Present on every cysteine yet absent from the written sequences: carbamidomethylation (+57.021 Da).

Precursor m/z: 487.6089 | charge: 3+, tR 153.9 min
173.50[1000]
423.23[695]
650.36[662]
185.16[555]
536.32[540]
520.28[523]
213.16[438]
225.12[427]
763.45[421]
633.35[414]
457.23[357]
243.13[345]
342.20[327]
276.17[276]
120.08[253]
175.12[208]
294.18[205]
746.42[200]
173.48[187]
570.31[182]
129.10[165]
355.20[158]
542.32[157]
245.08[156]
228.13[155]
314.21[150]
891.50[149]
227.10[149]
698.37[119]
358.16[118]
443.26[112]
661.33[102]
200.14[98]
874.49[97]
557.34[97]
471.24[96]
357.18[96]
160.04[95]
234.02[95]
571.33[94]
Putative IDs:
- VLEDIQLNLFTR	0.99
Mods: none
Chemical formula: C66H109N17O20
Precursor mass error: +1.0 ppm
Cleavages seen: 10 of 11
Protein match: Bifunctional glutamate/proline--tRNA ligase (Eprs1, Q8CGC7)
Species: Mus musculus
Ions assigned: y3 = 423.23, y5 = 650.36, a2 = 185.16, y4 = 536.32, b2 = 213.16, internal LE-H2O = 225.12, y6 = 763.45, b4 = 457.23, internal LE = 243.13, b3 = 342.20, y2 = 276.17, immonium F = 120.08, y1 = 175.12, y6-NH3 = 746.42, b5 = 570.31, a5 = 542.32, internal ED = 245.08, internal LN = 228.13, a3 = 314.21, y7 = 891.50, b6 = 698.37, internal LED = 358.16, internal LN-CO = 200.14, y7-NH3 = 874.49, internal DIQ = 357.18

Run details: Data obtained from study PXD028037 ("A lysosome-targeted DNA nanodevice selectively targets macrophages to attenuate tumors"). In terms of species, the sample is from Mus musculus. Enzyme used for proteolysis: trypsin. Note that the data were acquired on Orbitrap Fusion Lumos with HCD fragmentation.